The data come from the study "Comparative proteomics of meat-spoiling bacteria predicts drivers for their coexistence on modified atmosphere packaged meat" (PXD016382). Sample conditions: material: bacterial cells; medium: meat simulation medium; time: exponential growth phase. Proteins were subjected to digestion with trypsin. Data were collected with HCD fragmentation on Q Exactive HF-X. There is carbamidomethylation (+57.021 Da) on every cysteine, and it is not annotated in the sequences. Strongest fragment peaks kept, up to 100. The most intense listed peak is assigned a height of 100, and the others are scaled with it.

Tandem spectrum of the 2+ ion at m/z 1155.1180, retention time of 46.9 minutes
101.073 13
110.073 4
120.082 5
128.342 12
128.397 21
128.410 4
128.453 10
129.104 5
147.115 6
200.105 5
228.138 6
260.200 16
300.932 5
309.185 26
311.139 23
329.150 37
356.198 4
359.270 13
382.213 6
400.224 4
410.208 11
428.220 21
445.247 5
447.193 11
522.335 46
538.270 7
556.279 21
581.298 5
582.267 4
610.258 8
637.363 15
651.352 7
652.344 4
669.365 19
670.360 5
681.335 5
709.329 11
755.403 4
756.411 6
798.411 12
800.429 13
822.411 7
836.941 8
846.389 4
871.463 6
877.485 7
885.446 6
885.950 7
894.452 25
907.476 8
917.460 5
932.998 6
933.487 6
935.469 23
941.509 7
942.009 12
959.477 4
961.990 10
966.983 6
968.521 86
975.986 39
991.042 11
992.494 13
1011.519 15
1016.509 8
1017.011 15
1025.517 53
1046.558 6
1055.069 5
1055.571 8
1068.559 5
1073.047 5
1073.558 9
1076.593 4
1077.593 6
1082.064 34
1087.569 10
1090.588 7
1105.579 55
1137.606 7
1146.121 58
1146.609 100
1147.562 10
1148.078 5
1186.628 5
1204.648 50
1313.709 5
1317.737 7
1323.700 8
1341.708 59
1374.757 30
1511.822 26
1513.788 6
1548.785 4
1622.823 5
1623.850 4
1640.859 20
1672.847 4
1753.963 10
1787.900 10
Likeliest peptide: EAQVQIEHGLVHPAYDYVLK
Confidence: 0.99
Other candidates: none in contention
Calculated mass: 2308.1852 Da
Explained intensity: 81%
Backbone bonds with an ion: 19 of 19
From protein: Glycine--tRNA ligase alpha subunit (glyQ, A0AAW9JWU7)
Location: 223-242
Species: Carnobacterium maltaromaticum
Observed mass: 2308.221 Da
Order not fixed by the main ion series: none
Peak labels: 101.07 = imm Q, 110.07 = imm H, 129.10 = y1-H2O, 147.12 = y1, 200.11 = internal-AQ, 228.14 = internal-QV, 260.20 = y2, 311.14 = b3-H2O, 329.15 = b3, 356.20 = internal-QVQ, 359.27 = y3, 400.22 = a4, 410.21 = b4-H2O, 428.22 = b4, 447.19 = internal-PAYD, 522.34 = y4, 538.27 = b5-H2O, 556.28 = b5, 610.26 = internal-PAYDY, 637.36 = y5, 651.35 = b6-H2O, 652.34 = b6-NH3, 669.37 = b6, 709.33 = internal-PAYDYV, 755.40 = b14²⁺, 756.41 = y13²⁺, 798.41 = b7, 800.43 = y6, 836.94 = b15²⁺, 871.46 = y7, 877.49 = y15²⁺, 885.45 = b16-H2O²⁺, 885.95 = b16-H2O²⁺ iso1, 894.45 = b16²⁺, 907.48 = a8, 917.46 = b8-H2O, 933.00 = y16-NH3²⁺, 935.47 = b8, 941.51 = y16²⁺, 942.01 = y16²⁺ iso1, 966.98 = b17-H2O²⁺, 968.52 = y8, 975.99 = b17²⁺, 991.04 = y17²⁺, 992.49 = b9, 1016.51 = b18-H2O²⁺, 1017.01 = b18-NH3²⁺, 1025.52 = b18²⁺, 1046.56 = y18-NH3²⁺, 1055.07 = y18²⁺, 1055.57 = y18²⁺ iso1, 1073.05 = b19-H2O²⁺, 1073.56 = b19-H2O²⁺ iso1, 1082.06 = b19²⁺, 1087.57 = b10-H2O, 1090.59 = y19²⁺, 1105.58 = b10, 1146.61 = precursor-NH3²⁺, 1186.63 = b11-H2O, 1204.65 = b11, 1313.71 = a12, 1317.74 = y11, 1323.70 = b12-H2O, 1341.71 = b12, 1374.76 = y12, 1511.82 = y13, 1623.85 = y14-NH3, 1640.86 = y14, 1753.96 = y15, 1787.90 = b16